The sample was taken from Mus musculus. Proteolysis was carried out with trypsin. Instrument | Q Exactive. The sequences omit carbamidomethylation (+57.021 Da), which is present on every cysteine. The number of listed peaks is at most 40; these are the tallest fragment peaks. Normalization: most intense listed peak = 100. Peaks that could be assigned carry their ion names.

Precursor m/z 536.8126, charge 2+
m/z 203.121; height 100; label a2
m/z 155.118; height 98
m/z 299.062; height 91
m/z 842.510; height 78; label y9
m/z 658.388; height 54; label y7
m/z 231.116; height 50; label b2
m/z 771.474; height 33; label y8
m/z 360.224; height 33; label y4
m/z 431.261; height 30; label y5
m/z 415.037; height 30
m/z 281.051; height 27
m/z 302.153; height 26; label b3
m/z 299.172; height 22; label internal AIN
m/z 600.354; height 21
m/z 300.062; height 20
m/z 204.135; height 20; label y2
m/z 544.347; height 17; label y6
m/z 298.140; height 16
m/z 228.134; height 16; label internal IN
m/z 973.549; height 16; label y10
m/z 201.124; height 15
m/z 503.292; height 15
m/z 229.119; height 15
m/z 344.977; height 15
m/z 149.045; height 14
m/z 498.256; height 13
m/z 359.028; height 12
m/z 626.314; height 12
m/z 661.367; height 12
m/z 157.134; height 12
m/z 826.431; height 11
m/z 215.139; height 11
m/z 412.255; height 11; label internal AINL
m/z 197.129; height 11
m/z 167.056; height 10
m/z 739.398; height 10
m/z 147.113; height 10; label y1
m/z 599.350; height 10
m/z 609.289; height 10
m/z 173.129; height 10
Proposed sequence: VMAINLAGVGK
Chance of being right: 0.99
Modified residues: none
Molecular formula: C47H85N13O13S
Monoisotopic mass: 1071.6111 Da
Matched intensity: 50%
Protein's organism: Mus musculus
Precursor neutral mass: 1071.611 Da
Order not shown by the fragments: G8-V9